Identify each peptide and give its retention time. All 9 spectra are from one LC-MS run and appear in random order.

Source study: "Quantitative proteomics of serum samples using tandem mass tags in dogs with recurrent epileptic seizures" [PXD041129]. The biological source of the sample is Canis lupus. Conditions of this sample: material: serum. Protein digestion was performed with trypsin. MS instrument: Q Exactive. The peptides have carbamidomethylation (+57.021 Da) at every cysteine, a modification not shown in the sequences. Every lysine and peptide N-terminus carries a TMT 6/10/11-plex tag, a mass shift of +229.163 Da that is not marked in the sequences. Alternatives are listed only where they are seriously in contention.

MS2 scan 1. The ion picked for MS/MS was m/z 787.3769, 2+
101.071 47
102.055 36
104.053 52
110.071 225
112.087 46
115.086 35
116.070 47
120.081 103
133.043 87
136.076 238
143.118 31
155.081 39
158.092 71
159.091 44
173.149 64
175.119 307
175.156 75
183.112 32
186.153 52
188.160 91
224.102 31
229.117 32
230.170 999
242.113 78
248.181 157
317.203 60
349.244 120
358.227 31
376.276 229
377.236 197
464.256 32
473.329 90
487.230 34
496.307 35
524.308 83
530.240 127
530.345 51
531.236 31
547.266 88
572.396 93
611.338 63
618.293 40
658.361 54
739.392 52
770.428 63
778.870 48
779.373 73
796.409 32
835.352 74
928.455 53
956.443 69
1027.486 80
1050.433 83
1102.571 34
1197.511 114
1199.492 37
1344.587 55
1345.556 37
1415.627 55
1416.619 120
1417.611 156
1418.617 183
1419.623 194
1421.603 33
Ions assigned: y1 +R = 175.119 | y5 = 547.266 | y6 +A = 618.293 | y8 +GC = 835.352 | y10 +SQ = 1050.433 | y11 +F = 1197.511 | b1 +F = 377.236 | b2 +F = 524.308 | b3 +S = 611.338 | b4 +Q = 739.392 | b5 +G = 796.409 | b6 +C = 956.443 | b7 +A = 1027.486 | y1-NH3 = 158.092 | y5-NH3 = 530.240 | a1 = 349.244 | a2 = 496.307 | a6 = 928.455 | parent-NH3^2 = 778.870 | PGS-H2O internal = 224.102 | PGS internal = 242.113 | Q immonium = 101.071 | M immonium = 104.053 | R-NH3 immonium = 112.087 | F immonium = 120.081 | C(cam) immonium = 133.043 | tag ion = 230.170 | parent-NH3^2 M+1 = 779.373
Peptide: FFSQGCAPGSMR
Match probability: 0.99
Other possibilities: nothing close
Retention time: 69.2 min

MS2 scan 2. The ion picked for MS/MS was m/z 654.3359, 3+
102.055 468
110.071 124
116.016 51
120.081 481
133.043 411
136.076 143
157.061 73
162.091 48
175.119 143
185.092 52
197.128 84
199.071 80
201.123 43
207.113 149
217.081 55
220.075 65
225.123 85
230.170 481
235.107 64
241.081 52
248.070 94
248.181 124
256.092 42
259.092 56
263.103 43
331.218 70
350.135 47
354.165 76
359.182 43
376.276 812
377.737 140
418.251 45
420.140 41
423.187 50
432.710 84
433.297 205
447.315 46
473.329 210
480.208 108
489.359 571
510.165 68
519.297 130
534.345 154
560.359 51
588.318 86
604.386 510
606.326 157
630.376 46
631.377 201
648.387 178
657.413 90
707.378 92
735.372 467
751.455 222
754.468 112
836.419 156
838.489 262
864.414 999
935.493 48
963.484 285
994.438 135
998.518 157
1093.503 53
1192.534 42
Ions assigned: y1 +K = 376.276 | y2 +L = 489.359 | y3 +D = 604.386 | y4 +F = 751.455 | y5 +S = 838.489 | y6 +C = 998.518 | b1 +T = 331.218 | b2 +S = 418.251 | b3 +T = 519.297 | b4 +S = 606.326 | b5 +E = 735.372 | b6 +E = 864.414 | b7 +V = 963.484 | b4-H2O = 588.318 | b9-H2O = 1192.534 | a5 = 707.378 | a6 = 836.419 | a7 = 935.493 | SE-H2O internal = 199.071 | SF-CO internal = 207.113 | SE internal = 217.081 | CS-CO internal = 220.075 | SF internal = 235.107 | EE-H2O internal = 241.081 | CS internal = 248.070 | EE internal = 259.092 | FD internal = 263.103 | SFD internal = 350.135 | CSFD internal = 510.165 | E immonium = 102.055 | F immonium = 120.081 | C(cam) immonium = 133.043 | tag ion = 230.170
Peptide: TSTSEEVCSFDLK
Match probability: 0.99
Other possibilities: nothing close
Retention time: 70.5 min

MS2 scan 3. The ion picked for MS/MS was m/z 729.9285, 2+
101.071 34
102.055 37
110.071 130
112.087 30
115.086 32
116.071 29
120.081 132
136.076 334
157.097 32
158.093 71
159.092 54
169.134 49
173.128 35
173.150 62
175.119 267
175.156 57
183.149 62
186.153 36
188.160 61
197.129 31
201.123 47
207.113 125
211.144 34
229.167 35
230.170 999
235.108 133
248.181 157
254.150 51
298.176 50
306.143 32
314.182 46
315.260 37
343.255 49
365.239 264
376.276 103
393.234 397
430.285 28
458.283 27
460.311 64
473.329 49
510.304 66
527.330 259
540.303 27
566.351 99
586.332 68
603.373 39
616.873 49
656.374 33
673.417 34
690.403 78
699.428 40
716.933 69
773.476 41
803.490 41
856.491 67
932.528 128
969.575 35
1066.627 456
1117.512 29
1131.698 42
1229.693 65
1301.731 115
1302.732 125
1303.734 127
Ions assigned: y1 +R = 175.119 | y5 = 527.330 | y6 +E = 656.374 | y8 +SI = 856.491 | y9 +L = 969.575 | y10 +P = 1066.627 | b1 +Y = 393.234 | b3 +PL = 603.373 | b4 +S = 690.403 | b5 +I = 803.490 | b6 +E = 932.528 | y1-NH3 = 158.093 | y3-NH3 = 314.182 | y5-NH3 = 510.304 | a1 = 365.239 | VG internal = 157.097 | PV-CO internal = 169.134 | LS-CO internal = 173.128 | PL-CO internal = 183.149 | PV internal = 197.129 | LS internal = 201.123 | PL internal = 211.144 | PVG internal = 254.150 | PLS internal = 298.176 | PLSIE internal = 540.303 | E immonium = 102.055 | R-NH3 immonium = 112.087 | Y immonium = 136.076 | tag ion = 230.170
Peptide: YPLSIEPVGVR
Match probability: 0.99
Other possibilities: nothing close
Retention time: 76.5 min

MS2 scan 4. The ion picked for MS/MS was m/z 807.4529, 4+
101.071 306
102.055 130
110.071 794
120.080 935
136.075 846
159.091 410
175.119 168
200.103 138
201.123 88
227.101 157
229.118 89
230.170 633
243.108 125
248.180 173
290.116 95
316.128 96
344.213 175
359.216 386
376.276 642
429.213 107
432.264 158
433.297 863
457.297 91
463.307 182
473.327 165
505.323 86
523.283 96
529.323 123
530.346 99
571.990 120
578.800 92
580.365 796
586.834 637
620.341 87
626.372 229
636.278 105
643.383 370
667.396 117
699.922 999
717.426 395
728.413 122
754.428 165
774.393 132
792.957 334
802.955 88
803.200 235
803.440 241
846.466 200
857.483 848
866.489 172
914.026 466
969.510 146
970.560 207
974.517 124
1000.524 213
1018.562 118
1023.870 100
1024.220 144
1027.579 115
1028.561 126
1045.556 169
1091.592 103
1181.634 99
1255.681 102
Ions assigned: y1 +K = 376.276 | y2 +G = 433.297 | y3 +F = 580.365 | y4 +H = 717.426 | y4^2 = 359.216 | y5 +E = 846.466 | y6 +Q = 974.517 | y7 +A = 1045.556 | y7^2 = 523.283 | b1 +N = 344.213 | b2 +I = 457.297 | b6^2 = 529.323 | b7^2 +D = 586.834 | b8^2 +L = 643.383 | b9^2 +I = 699.922 | b10^2 +W = 792.957 | b11^2 +E = 857.483 | b12^2 +L = 914.026 | b13^2 +L = 970.560 | b14^2 +N = 1027.579 | b18^2 = 1255.681 | y8-NH3^2 = 578.800 | parent-H2O^4 = 802.955 | parent-NH3^4 = 803.200 | QA internal = 200.103 | DL-CO internal = 201.123 | DL internal = 229.118 | NQ internal = 243.108 | WE internal = 316.128 | IWE internal = 429.213 | Q immonium = 101.071 | E immonium = 102.055 | H immonium = 110.071 | F immonium = 120.080 | W immonium = 159.091 | tag ion = 230.170
Peptide: NIGGKEDLIWELLNQAQEHFGK
Match probability: 0.99
Other possibilities: nothing close
Retention time: 104.0 min

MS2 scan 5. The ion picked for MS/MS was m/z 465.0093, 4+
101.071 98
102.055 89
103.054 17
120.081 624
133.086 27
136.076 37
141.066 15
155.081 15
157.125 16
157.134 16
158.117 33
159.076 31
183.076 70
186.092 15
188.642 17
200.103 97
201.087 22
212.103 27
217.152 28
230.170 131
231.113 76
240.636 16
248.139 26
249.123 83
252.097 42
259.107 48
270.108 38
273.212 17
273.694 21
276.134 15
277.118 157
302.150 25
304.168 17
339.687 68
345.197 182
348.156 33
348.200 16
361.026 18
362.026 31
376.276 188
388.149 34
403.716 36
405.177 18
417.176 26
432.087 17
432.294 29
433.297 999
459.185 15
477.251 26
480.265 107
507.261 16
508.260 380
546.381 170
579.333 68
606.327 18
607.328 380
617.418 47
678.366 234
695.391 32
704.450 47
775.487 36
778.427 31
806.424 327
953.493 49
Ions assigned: y1 +K = 376.276 | y1^2 = 188.642 | y2 +G = 433.297 | y2^2 = 217.152 | y3 +L = 546.381 | y3^2 = 273.694 | y4 +A = 617.418 | y5 +S = 704.450 | y6 +A = 775.487 | b1 +D = 345.197 | b2 +Y = 508.260 | b3 +V = 607.328 | b4 +A = 678.366 | b5 +Q = 806.424 | b6 +F = 953.493 | a2 = 480.265 | a3 = 579.333 | a5 = 778.427 | AS-H2O internal = 141.066 | AS internal = 159.076 | EA-H2O internal = 183.076 | AQ internal = 200.103 | EA internal = 201.087 | QF-CO internal = 248.139 | FE-CO internal = 249.123 | FE-H2O internal = 259.107 | QF internal = 276.134 | FE internal = 277.118 | FEA internal = 348.156 | QFE internal = 405.177 | Q immonium = 101.071 | E immonium = 102.055 | F immonium = 120.081 | Y immonium = 136.076 | tag ion = 230.170
Peptide: DYVAQFEASALGK
Match probability: 0.99
Other possibilities: nothing close
Retention time: 87.5 min

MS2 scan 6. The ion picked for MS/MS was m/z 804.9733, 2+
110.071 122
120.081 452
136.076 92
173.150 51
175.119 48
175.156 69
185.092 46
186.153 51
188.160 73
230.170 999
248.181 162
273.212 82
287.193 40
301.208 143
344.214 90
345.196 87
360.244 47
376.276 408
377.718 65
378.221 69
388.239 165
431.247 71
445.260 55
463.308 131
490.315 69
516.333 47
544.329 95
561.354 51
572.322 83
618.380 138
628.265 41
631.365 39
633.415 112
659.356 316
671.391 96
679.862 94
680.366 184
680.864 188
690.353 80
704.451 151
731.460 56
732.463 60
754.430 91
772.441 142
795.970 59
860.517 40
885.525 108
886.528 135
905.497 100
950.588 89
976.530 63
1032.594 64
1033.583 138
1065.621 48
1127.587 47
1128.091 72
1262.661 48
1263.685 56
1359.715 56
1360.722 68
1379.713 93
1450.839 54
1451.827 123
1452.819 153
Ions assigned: y1 +K = 376.276 | y2 +S = 463.308 | y4 +GL = 633.415 | y5 +A = 704.451 | y7 +FV = 950.588 | y8 +D = 1065.621 | b1 +G = 287.193 | b2 +G = 344.214 | b3 +S = 431.247 | b4 +L = 544.329 | b5 +D = 659.356 | b7 +FV = 905.497 | b8 +A = 976.530 | a4 = 516.333 | a5 = 631.365 | parent-H2O^2 = 795.970 | F immonium = 120.081 | tag ion = 230.170
Peptide: GGSLDFVAGLSK
Match probability: 0.99
Other possibilities: nothing close
Retention time: 81.7 min

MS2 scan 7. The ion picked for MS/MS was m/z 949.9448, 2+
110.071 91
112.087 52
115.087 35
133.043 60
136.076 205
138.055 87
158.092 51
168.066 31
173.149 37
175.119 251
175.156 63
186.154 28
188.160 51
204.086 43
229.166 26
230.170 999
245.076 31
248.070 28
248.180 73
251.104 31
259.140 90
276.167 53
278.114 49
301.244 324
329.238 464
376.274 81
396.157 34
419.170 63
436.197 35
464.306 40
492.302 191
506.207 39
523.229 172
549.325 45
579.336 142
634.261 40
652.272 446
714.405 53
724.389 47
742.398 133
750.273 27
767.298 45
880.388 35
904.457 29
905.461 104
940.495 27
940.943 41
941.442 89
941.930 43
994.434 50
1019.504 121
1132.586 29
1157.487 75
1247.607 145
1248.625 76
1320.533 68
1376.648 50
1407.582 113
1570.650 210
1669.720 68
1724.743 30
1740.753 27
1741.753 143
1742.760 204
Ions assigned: y1 +R = 175.119 | y2 +T = 276.167 | y3 +C = 436.197 | y4 +S = 523.229 | y5 +E = 652.272 | y6 +D = 767.298 | y7 +L = 880.388 | y8 +N = 994.434 | y9 +Y = 1157.487 | y11 +SY = 1407.582 | y12 +Y = 1570.650 | b1 +V = 329.238 | b2 +Y = 492.302 | b3 +S = 579.336 | b4 +Y = 742.398 | b5 +Y = 905.461 | b6 +N = 1019.504 | b7 +L = 1132.586 | b8 +D = 1247.607 | b9 +E = 1376.648 | y1-NH3 = 158.092 | y2-NH3 = 259.140 | y3-NH3 = 419.170 | y4-NH3 = 506.207 | y5-H2O = 634.261 | y6-NH3 = 750.273 | b4-H2O = 724.389 | a1 = 301.244 | a2 = 464.306 | a4 = 714.405 | parent-H2O^2 = 940.943 | DE internal = 245.076 | SC internal = 248.070 | YS internal = 251.104 | YN internal = 278.114 | R-NH3 immonium = 112.087 | C(cam) immonium = 133.043 | Y immonium = 136.076 | tag ion = 230.170 | parent-H2O^2 M+1 = 941.442
Peptide: VYSYYNLDESCTR
Match probability: 0.99
Other possibilities: nothing close
Retention time: 70.4 min

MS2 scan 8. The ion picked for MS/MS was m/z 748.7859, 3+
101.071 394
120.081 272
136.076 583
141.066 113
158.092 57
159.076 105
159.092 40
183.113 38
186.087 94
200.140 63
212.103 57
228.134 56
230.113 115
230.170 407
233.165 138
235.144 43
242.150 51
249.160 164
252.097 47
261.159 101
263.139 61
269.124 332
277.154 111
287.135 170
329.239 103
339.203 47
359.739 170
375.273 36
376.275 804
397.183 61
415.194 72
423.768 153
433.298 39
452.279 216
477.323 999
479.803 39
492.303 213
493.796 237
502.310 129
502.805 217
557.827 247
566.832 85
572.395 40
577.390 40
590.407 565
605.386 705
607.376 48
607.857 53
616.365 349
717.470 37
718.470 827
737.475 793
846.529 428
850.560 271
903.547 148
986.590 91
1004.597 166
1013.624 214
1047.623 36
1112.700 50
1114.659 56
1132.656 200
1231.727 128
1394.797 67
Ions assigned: y1 +K = 376.275 | y2 +T = 477.323 | y3 +L = 590.407 | y4 +F = 737.475 | y5 +I = 850.560 | y6 +Y = 1013.624 | y7 +V = 1112.700 | b1 +V = 329.239 | b2 +Y = 492.303 | b3 +L = 605.386 | b4 +I = 718.470 | b5 +Q = 846.529 | b6 +G = 903.547 | b7 +T = 1004.597 | b8 +Q = 1132.656 | b9 +V = 1231.727 | b10 +Y = 1394.797 | y3-H2O = 572.395 | b7-H2O = 986.590 | a3 = 577.390 | GT-H2O internal = 141.066 | QG-CO internal = 158.092 | GT internal = 159.076 | QG internal = 186.087 | QV-CO internal = 200.140 | TQ-H2O internal = 212.103 | QV internal = 228.134 | TQ internal = 230.113 | IF-CO internal = 233.165 | VY-CO internal = 235.144 | IQ internal = 242.150 | YL-CO internal = 249.160 | IF internal = 261.159 | VY internal = 263.139 | QGT-H2O internal = 269.124 | YL internal = 277.154 | QGT internal = 287.135 | QGTQ internal = 415.194 | Q immonium = 101.071 | F immonium = 120.081 | Y immonium = 136.076 | tag ion = 230.170
Peptide: VYLIQGTQVYIFLTK
Match probability: 0.99
Other possibilities: nothing close
Retention time: 104.3 min

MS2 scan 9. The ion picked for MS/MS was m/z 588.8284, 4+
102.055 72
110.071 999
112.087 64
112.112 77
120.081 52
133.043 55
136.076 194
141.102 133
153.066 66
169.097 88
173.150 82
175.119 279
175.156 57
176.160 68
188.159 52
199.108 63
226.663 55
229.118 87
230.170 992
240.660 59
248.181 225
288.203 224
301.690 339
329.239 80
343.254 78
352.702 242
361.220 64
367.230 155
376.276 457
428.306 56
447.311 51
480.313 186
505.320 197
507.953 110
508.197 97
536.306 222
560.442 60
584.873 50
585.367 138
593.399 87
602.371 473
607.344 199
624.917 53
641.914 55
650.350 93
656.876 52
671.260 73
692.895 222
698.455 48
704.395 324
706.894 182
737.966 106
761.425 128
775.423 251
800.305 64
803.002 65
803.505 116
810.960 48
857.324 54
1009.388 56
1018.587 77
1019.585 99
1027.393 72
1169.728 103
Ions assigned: y1 +K = 376.276 | y2 +C = 536.306 | y3 +A = 607.344 | y4 +P = 704.395 | y4^2 = 352.702 | b1 +V = 329.239 | b2 +V = 428.306 | b9^2 = 650.350 | b10^2 +L = 706.894 | b11^2 +H = 775.423 | E immonium = 102.055 | H immonium = 110.071 | R-NH3 immonium = 112.087 | C(cam) immonium = 133.043 | tag ion = 230.170
Peptide: VVVEETRPCLHVPACK
Match probability: 0.99
Other possibilities: nothing close
Retention time: 59.0 min